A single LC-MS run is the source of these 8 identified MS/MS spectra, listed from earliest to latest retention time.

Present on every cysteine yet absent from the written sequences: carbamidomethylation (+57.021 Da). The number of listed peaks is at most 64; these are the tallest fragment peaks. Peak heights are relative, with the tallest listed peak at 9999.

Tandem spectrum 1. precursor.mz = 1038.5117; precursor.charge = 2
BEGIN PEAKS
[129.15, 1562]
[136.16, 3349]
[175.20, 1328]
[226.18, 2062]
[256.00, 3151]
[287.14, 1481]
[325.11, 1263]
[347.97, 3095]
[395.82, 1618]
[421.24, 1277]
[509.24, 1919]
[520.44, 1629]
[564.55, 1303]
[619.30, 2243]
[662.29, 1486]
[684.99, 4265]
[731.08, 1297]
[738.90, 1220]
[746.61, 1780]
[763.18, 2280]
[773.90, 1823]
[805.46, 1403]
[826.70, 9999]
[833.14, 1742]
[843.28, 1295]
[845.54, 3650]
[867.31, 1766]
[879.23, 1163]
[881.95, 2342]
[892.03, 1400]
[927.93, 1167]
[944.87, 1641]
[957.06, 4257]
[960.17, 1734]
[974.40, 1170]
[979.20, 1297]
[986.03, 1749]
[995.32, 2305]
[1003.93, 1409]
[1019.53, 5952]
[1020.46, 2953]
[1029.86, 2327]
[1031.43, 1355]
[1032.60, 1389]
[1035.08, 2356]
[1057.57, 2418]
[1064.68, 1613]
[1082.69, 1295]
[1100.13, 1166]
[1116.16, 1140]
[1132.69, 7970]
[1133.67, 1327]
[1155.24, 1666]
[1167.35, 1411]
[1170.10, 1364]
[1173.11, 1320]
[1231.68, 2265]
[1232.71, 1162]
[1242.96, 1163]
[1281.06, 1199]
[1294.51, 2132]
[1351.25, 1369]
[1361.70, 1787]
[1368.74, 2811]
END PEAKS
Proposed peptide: [Gln->pyro-Glu]-QALEPWHVLGEEGSAGGTVR (prob. 90%)
Precursor mass error: +0.8 ppm
Neutral mass: 2075.009 Da
Assigned peaks:
- 175.20: y1
- 1019.53: y11
- 1132.69: y12
- 1231.68: y13
- 1368.74: y14
- 684.99: y14++
- 826.70: y16++
- 845.54: b7
- 1057.57: b9
- 1020.46: y11 M+1
- 1133.67: y12 M+1
- 1232.71: y13 M+1

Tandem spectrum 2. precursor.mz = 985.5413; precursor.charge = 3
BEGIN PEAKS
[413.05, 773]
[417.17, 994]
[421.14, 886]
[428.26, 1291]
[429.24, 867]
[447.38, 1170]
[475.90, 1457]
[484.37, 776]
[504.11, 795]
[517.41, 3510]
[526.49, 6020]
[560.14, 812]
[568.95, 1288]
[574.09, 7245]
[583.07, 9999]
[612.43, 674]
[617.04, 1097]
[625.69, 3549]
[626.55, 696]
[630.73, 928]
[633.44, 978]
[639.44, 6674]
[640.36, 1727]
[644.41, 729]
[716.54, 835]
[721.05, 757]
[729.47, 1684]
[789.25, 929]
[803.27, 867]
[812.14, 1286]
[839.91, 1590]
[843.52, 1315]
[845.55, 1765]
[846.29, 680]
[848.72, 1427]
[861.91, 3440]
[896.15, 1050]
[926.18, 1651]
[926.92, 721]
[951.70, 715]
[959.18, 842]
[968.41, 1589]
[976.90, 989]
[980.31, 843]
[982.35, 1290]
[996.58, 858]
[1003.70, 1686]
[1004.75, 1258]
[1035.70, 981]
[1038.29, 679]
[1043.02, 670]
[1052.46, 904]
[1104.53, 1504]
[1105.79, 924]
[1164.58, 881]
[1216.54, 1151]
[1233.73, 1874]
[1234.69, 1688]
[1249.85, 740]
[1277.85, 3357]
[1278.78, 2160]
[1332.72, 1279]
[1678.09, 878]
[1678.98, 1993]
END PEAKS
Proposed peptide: RGTLIAGSHGTLLPTFVETGTPDLVFVR (prob. 99%)
Precursor mass error: -0.2 ppm
Protein: Formylmethanofuran dehydrogenase subunit C (Mext_1824, A0ABF7PFK3)
Neutral mass: 2953.602 Da
Assigned peaks:
- 421.14: y3
- 633.44: y5
- 845.55: y7
- 1003.70: y9
- 1233.73: y11
- 1332.72: y12
- 1678.09: y15
- 896.15: y16++
- 843.52: y24+++
- 428.26: b4
- 612.43: b6
- 447.38: b9++
- 475.90: b10++
- 526.49: b11++
- 1164.58: b12
- 583.07: b12++
- 1277.85: b13
- 639.44: b13++
- 812.14: b16++
- 861.91: b17++
- 926.18: b18++
- 976.90: b19++
- 729.47: b15-H2O++
- 803.27: b16-H2O++
- 1249.85: a13
- 1104.53: y10 or b22++
- 1004.75: y9 M+1
- 1234.69: y11 M+1
- 1278.78: b13 M+1

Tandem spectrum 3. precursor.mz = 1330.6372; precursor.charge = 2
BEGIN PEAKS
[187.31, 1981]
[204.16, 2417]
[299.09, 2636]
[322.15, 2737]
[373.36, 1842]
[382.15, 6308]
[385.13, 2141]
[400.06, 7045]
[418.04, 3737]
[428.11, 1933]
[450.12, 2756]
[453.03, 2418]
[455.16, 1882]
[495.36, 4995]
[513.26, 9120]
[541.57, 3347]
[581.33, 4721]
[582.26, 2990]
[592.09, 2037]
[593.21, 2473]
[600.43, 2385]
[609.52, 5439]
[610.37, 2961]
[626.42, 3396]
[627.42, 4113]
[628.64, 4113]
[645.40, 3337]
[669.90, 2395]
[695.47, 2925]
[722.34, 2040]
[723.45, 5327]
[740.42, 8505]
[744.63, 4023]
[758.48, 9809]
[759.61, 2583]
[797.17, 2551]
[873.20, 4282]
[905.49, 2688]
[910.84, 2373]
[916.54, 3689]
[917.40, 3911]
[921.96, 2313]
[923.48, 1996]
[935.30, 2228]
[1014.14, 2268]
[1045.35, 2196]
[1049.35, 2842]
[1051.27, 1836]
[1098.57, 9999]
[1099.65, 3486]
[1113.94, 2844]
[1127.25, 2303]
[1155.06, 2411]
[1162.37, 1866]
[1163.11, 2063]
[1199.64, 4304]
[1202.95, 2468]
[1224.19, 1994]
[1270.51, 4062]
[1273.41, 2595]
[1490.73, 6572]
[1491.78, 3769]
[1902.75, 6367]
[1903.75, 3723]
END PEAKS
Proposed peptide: SGATTINLPDTVGYATPQEYGAMFR (prob. 99%)
Precursor mass error: +0.4 ppm
Protein: 2-isopropylmalate synthase (leuA, A0A2N9AQT8)
Neutral mass: 2659.260 Da
Assigned peaks:
- 322.15: y2
- 453.03: y3
- 581.33: y5
- 744.63: y6
- 873.20: y7
- 1098.57: y9
- 1199.64: y10
- 1270.51: y11
- 1490.73: y13
- 1902.75: y17
- 418.04: b5
- 645.40: b7
- 758.48: b8
- 299.09: b4-H2O
- 513.26: b6-H2O
- 627.42: b7-H2O
- 740.42: b8-H2O
- 759.61: b8 M+1
- 1099.65: y9 M+1
- 1491.78: y13 M+1
- 1903.75: y17 M+1

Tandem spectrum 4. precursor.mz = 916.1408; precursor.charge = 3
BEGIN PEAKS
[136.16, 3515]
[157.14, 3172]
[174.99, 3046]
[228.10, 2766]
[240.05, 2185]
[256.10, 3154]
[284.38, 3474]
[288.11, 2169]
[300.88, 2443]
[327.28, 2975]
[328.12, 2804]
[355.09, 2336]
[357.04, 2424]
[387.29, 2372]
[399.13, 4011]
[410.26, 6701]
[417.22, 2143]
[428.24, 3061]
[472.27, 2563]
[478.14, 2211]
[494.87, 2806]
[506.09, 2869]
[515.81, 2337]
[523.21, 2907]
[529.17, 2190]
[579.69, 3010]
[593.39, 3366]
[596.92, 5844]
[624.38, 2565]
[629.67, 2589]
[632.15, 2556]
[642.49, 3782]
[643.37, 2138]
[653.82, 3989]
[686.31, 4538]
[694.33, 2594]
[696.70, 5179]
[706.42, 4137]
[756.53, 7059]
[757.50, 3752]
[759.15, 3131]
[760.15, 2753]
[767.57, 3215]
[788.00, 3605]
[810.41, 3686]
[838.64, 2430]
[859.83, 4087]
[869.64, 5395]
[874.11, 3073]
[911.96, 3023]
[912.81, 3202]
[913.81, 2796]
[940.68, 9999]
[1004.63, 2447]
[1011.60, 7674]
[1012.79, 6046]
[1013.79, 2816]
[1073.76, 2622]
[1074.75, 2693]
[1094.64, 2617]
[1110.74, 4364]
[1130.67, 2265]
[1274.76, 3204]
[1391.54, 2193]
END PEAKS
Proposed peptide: SPSYASLGGDQQAESGTVAAINIGALLR (prob. 99%)
Precursor mass error: +2.6 ppm
Neutral mass: 2745.401 Da
Assigned peaks:
- 472.27: y4
- 642.49: y6
- 756.53: y7
- 869.64: y8
- 940.68: y9
- 1011.60: y10
- 1110.74: y11
- 593.39: b6
- 706.42: b7
- 1391.54: b14
- 696.70: b14++
- 417.22: b4-H2O
- 157.14: a2 or y1-H2O
- 136.16: immonium Y
- 757.50: y7 M+1
- 1012.79: y10 M+1

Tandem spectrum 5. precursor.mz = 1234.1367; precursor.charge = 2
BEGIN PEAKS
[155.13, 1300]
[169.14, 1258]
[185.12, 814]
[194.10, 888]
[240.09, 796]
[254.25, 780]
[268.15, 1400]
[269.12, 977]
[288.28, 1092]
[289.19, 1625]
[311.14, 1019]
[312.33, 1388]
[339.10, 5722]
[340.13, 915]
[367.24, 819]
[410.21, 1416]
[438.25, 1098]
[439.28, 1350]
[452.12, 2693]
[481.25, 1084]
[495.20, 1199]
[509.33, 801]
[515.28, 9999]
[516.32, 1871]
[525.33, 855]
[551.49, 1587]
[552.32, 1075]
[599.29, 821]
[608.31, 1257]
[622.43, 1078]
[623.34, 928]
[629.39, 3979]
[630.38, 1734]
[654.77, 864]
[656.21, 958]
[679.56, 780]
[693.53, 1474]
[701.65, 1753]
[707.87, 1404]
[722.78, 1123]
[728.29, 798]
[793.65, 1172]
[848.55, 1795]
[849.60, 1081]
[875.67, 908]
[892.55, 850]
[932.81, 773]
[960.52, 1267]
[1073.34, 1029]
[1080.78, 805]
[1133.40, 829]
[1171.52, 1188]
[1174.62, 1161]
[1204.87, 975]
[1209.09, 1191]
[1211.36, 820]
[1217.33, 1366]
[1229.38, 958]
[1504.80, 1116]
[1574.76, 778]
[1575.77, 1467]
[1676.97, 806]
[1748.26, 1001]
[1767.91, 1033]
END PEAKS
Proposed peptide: VPGLALGIATADCGPILFADPENR (prob. 99%)
Precursor mass error: +0.5 ppm
Neutral mass: 2466.259 Da
Assigned peaks:
- 289.19: y2
- 515.28: y4
- 848.55: y7
- 1171.52: y10
- 1574.76: y14
- 254.25: b3
- 367.24: b4
- 438.25: b5
- 551.49: b6
- 608.31: b7
- 875.67: b10-H2O
- 169.14: a2
- 339.10: a4
- 410.21: a5
- 693.53: a8
- 516.32: y4 M+1
- 849.60: y7 M+1

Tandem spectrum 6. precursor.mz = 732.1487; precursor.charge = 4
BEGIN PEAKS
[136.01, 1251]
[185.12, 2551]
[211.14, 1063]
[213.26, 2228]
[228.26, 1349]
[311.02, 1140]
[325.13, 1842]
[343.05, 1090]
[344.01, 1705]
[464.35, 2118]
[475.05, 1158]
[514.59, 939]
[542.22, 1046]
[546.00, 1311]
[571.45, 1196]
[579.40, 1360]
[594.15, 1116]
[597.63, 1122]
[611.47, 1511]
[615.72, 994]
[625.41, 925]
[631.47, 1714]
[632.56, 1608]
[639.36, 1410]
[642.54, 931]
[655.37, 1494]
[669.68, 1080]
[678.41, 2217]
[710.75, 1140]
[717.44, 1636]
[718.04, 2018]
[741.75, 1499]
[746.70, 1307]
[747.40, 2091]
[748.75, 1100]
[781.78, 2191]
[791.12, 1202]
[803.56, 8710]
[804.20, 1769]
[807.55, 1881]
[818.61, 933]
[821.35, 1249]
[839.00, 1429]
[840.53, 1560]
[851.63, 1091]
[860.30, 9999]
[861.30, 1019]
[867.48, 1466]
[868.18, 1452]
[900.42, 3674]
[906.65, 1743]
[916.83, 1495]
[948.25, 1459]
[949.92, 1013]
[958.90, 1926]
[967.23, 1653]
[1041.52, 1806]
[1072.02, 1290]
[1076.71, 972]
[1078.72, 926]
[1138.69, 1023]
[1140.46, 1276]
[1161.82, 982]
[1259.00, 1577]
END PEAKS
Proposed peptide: VLDLDLPVQTLLTADRQNLEVDAFAR (prob. 90%)
Precursor mass error: +1.7 ppm
Neutral mass: 2924.566 Da
Assigned peaks:
- 464.35: y4
- 579.40: y5
- 678.41: y6
- 807.55: y7
- 717.44: y12++
- 803.56: y14++
- 860.30: y15++
- 916.83: y16++
- 967.23: y17++
- 791.12: y21+++
- 213.26: b2
- 228.26: y2-H2O
- 1076.71: b10-H2O

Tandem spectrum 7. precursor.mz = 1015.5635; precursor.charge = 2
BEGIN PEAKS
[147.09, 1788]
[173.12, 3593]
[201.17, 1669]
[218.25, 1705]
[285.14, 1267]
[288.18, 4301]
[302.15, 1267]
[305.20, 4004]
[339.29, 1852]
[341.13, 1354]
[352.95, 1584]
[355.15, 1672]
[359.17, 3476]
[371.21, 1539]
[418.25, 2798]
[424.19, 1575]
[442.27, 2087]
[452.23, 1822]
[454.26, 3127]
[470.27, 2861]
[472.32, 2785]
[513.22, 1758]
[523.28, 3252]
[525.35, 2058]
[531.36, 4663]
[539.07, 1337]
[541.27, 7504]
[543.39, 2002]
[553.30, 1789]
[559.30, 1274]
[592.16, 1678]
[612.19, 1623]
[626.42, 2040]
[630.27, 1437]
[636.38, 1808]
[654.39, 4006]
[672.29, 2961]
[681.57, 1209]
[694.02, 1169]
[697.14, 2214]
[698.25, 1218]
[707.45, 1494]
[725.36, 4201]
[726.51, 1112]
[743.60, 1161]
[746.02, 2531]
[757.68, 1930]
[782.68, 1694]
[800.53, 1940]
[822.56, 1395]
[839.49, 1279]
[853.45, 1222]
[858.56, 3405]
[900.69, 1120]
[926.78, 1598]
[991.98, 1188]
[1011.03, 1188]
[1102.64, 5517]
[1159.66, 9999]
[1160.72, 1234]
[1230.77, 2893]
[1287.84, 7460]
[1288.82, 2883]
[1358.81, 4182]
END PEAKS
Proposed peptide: TVTADALAGAGPFDLVLLSAK (prob. 99%)
Precursor mass error: +1.4 ppm
Neutral mass: 2029.112 Da
Assigned peaks:
- 147.09: y1
- 218.25: y2
- 305.20: y3
- 418.25: y4
- 531.36: y5
- 743.60: y7
- 858.56: y8
- 1102.64: y10
- 1159.66: y11
- 1230.77: y12
- 1287.84: y13
- 1358.81: y14
- 201.17: b2
- 302.15: b3
- 559.30: b6
- 672.29: b7
- 800.53: b9
- 288.18: y3-NH3
- 355.15: b4-H2O
- 470.27: b5-H2O
- 541.27: b6-H2O
- 654.39: b7-H2O
- 725.36: b8-H2O
- 853.45: b10-H2O
- 173.12: a2
- 1160.72: y11 M+1
- 1288.82: y13 M+1

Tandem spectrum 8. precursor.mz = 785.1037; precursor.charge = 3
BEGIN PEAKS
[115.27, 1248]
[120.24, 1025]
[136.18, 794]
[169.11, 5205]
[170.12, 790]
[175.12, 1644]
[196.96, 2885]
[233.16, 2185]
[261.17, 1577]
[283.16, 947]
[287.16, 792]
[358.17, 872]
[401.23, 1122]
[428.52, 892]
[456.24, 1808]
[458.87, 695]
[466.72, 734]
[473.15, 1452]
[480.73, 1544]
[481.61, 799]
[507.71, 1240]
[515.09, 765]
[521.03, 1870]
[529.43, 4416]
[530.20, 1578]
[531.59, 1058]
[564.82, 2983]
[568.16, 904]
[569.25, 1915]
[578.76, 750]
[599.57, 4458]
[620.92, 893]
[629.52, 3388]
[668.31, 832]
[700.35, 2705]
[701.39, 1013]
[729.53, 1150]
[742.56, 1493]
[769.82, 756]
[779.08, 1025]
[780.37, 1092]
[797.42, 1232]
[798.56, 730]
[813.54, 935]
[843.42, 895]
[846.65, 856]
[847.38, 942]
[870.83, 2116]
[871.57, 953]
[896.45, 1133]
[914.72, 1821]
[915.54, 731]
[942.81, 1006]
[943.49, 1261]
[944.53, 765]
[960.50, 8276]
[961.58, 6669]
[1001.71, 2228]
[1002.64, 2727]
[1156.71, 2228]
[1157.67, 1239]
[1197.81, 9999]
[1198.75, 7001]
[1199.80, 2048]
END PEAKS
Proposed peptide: FIGIHFMNPVPVMQLVELIR (prob. 99%)
Precursor mass error: +1.8 ppm
Neutral mass: 2352.289 Da
Assigned peaks:
- 175.12: y1
- 401.23: y3
- 629.52: y5
- 870.83: y7
- 1001.71: y8
- 1197.81: y10
- 599.57: y10++
- 261.17: b2
- 846.65: b7
- 960.50: b8
- 529.43: b9++
- 1156.71: b10
- 578.76: b10++
- 943.49: b8-NH3
- 233.16: a2
- 742.56: y6 or b13++
- 120.24: immonium F
- 944.53: b8-NH3 M+1
- 1157.67: b10 M+1
- 1198.75: y10 M+1

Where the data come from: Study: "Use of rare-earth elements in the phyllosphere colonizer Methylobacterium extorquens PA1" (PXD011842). Sample species: Methylorubrum extorquens PA1. Recorded for this sample: strain: PA1; material: bacterial cells. Digestion: trypsin. Measured on Orbitrap Fusion (HCD). MS2 resolution: low (0.5 m/z tolerance).